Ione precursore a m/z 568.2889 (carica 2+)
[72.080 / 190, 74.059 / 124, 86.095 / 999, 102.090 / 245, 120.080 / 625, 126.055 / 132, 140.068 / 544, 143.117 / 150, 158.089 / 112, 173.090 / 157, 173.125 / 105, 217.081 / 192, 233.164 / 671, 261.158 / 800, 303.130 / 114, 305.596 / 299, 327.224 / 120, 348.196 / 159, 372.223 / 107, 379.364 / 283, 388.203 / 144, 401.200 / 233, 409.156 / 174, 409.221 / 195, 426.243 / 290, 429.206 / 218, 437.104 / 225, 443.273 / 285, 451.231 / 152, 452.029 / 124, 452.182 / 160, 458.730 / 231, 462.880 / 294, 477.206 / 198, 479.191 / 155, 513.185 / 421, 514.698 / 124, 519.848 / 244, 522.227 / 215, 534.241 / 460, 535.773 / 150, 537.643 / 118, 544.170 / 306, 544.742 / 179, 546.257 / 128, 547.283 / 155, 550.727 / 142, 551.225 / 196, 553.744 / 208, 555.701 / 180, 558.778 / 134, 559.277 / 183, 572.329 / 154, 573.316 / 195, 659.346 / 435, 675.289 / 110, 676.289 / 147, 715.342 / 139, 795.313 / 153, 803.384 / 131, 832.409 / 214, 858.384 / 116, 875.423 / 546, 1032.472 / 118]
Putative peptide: LFSESEPK(carb)R
Chance of being right: 90%
Next best: none found
Formula: C49H78N14O17; Monoisotopic mass: 1134.5669 Da; Matched intensity: 37%; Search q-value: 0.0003
Identified fragments:
443.273,y3
659.346,y5
875.423,y7
261.158,b2
348.196,b3
426.243,y3-NH3
858.384,y7-NH3
429.206,y7-H2O 2+
546.257,b5-H2O
675.289,b6-H2O
233.164,a2
559.277,precursor-H2O 2+
86.095,immonium L/I
120.080,immonium F

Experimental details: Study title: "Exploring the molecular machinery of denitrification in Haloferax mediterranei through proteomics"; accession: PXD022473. Derived from Haloferax mediterranei ATCC 33500. Recorded for this sample: strain: R-4 (ATCC 33500); material: membrane fraction (detergent micelles); genotype: wild type; treatment: anaerobic with 50 mM nitrate (denitrifying); time: 6 days anaerobic incubation; medium: 20% salt water with 0.5% yeast extract; extract: Triton X-100 solubilised membrane proteins; method: reversed-phase peptide LC, positive ESI QTOF, Auto MS/MS. Cleavage enzyme: trypsin. Fragmentation used: CID.